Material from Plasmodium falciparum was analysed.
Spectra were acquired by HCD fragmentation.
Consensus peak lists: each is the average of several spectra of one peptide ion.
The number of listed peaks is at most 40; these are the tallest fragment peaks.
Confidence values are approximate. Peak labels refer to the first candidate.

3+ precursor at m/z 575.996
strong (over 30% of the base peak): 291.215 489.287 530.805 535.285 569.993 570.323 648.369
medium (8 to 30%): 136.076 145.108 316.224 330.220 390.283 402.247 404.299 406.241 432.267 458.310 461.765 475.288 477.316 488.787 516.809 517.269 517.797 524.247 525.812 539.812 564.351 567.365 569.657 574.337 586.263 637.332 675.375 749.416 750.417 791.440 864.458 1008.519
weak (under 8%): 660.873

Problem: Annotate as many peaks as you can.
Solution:
y1	291.22
y2	406.24
y3	535.29
y4	648.37
y5	749.42
b3(2+)	330.22
b5(2+)	432.27
b6(2+)	489.29
b7(2+)	539.81
b9(2+)	660.87
y3-H2O	517.27
b7-H2O(2+)	530.81
precursor-H2O(3+)	569.99
precursor-NH3(3+)	570.32
internal-K[iTRAQ4plex]E	402.25
intact tag	145.11

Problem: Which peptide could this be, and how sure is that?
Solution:
  [iTRAQ4plex]-LK[iTRAQ4plex]EFGNTLEDK[iTRAQ4plex] (0.99)